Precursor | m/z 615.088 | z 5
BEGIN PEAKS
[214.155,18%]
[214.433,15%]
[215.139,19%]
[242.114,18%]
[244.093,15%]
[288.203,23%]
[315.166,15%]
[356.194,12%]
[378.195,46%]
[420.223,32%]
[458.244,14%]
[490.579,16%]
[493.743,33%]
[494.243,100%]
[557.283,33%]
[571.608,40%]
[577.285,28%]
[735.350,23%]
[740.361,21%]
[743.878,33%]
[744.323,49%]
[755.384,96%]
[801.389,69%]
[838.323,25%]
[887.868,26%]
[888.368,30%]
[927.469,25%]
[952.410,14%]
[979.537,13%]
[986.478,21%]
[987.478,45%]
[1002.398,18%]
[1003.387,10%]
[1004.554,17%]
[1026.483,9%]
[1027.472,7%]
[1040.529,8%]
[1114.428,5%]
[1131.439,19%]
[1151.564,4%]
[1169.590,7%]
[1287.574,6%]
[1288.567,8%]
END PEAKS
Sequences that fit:
* KADGEQDEEEKDDGEVKEIATPTHWSK - 0.90
Elemental formula: C129H199N35O52 | Calculated mass: 3070.4003 Da | From protein: Cell division cycle and apoptosis regulator protein 1 (Ccar1, Q8CH18) | Protein positions: 604-630 | Observed mass: 3070.404 Da
Annotated peaks:
755.384 → y6
744.323 → b7
378.195 → y6 2+
557.283 → y4
420.223 → y3
888.368 → b16 2+ M+1
887.868 → b16 2+
927.469 → y8
838.323 → b15 2+
1131.439 → b10
242.114 → b5-H2O 2+
1002.398 → b9
315.166 → b3
244.093 → int. ADG
1169.590 → y10
1114.428 → b10-NH3

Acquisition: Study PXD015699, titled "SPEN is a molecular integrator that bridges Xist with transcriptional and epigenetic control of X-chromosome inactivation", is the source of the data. The biological material was derived from Mus musculus. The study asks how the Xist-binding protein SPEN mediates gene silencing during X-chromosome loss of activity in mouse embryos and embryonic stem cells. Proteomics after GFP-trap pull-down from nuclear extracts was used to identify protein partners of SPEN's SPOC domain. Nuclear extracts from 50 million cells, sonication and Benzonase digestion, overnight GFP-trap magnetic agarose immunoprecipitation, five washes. The proteins underwent trypsin digestion. Recorded with HCD fragmentation (instrument: Q Exactive HF-X).